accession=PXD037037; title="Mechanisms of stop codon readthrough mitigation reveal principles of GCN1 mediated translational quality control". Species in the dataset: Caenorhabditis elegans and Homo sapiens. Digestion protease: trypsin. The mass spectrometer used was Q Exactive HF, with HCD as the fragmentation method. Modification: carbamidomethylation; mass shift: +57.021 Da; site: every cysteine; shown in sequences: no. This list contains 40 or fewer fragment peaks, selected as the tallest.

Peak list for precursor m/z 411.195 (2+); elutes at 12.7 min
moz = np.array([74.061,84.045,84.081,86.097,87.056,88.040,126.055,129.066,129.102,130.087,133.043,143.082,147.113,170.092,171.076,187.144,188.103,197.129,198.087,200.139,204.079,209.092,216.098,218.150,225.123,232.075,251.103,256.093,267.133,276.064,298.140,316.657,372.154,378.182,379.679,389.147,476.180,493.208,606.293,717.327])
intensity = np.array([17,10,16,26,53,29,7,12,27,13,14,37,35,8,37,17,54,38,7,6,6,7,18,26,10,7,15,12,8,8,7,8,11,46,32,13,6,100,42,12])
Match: NTLDCAK
Posterior probability: 99%
Lower-ranked matches: none close
Monoisotopic mass: 820.3749 Da
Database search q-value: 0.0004
From protein: ADP/ATP translocase (ant-1.1, O45865)
Residues: 255-261
Order not shown by the fragments: N1-T2
Peak annotations: 74.061 -> imm T, 84.081 -> imm K-NH3, 86.097 -> imm L/I, 87.056 -> a1, 88.040 -> imm D, 129.102 -> y1-H2O, 130.087 -> y1-NH3, 133.043 -> imm C(cam), 147.113 -> y1, 188.103 -> a2, 198.087 -> b2-H2O, 200.139 -> y2-H2O, 204.079 -> int CA-CO, 216.098 -> b2, 218.150 -> y2, 232.075 -> int CA, 276.064 -> int DC, 378.182 -> y3, 389.147 -> int LDC, 476.180 -> y4-NH3, 493.208 -> y4, 606.293 -> y5